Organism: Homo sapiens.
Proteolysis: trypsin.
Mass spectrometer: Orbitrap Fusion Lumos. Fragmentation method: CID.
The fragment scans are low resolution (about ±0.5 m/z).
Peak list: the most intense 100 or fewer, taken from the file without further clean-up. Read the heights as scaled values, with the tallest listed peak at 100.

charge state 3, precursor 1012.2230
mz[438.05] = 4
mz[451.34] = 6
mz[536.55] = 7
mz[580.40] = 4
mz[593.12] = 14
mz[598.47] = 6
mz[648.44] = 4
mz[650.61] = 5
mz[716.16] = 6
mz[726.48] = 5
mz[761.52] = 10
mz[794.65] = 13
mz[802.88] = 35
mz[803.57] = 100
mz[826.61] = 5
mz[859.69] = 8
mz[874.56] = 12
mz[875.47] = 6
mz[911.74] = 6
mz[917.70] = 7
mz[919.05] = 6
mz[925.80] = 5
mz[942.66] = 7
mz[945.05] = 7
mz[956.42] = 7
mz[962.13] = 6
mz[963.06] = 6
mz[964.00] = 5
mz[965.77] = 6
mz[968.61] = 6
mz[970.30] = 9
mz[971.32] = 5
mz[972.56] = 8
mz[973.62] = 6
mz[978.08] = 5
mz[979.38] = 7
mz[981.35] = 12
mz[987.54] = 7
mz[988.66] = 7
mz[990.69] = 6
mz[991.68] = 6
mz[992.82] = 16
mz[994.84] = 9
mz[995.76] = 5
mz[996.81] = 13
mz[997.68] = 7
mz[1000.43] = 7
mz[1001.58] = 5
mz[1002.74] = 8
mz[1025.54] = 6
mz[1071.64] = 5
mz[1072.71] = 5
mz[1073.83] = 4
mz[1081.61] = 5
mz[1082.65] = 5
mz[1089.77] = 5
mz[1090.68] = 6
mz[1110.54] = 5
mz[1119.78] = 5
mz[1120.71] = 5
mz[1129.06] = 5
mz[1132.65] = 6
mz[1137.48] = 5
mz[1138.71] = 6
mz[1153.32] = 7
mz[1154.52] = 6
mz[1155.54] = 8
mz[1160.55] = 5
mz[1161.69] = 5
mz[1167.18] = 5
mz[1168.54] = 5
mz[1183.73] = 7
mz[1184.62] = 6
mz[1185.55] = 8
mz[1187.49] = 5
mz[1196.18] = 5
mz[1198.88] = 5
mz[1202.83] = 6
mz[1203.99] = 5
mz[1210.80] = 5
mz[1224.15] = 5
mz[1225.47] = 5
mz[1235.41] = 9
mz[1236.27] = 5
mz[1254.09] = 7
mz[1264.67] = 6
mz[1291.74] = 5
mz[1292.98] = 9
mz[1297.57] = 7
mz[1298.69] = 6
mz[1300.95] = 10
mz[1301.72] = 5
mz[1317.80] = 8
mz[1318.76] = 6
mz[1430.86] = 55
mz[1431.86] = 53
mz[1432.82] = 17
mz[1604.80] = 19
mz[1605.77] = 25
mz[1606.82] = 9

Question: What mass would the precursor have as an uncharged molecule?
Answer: 3033.647 Da, calculated as (m/z − 1.00728) × 3.

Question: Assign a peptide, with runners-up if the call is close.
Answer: [+304.2071]-LETLLQSIDLPPLNSANNAQYFLR
Reliability: very strong

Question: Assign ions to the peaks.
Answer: 598.47 y4, 648.44 b3, 726.48 y5, 761.52 b4, 802.88 y14^2, 874.56 b5, 875.47 b5 iso1, 970.30 b15^2, 996.81 b16-H2O^2, 1002.74 b6, 1025.54 y8, 1071.64 b7-H2O, 1089.77 b7, 1183.73 y10, 1184.62 y10 iso1, 1202.83 b8, 1203.99 b8 iso1, 1297.57 y11, 1298.69 y11 iso1, 1300.95 b21^2, 1317.80 b9, 1318.76 b9 iso1, 1430.86 b10 or b23^2, 1604.80 y14

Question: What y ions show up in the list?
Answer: y4, y5, y8, y10, y11 and y14.

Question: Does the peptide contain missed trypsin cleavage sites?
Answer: None were missed.

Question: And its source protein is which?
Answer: Dual E2 ubiquitin-conjugating enzyme/E3 ubiquitin-protein ligase BIRC6 (BIRC6, Q9NR09), residues 1935 to 1958.

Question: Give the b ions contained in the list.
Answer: b3, b4, b5, b6, b7, b8, b9, b15 and b21.